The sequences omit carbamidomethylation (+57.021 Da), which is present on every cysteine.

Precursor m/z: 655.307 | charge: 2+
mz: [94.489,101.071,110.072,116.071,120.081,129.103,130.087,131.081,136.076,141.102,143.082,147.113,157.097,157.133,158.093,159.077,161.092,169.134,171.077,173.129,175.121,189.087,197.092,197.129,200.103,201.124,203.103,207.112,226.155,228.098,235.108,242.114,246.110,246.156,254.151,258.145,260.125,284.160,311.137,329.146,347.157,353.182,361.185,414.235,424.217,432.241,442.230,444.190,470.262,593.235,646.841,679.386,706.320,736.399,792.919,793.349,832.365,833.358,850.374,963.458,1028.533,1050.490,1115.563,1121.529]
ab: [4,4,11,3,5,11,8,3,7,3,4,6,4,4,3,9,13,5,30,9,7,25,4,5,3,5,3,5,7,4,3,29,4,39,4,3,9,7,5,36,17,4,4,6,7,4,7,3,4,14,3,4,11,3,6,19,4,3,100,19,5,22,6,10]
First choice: no peptide assigned

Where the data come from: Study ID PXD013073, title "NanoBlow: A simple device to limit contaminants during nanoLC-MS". The sample originates from Mus musculus. Conditions of this sample: material: brain tryptic digest; dose: 100 ng peptide injected. Digestion: trypsin. Run on Q Exactive, fragmented with HCD.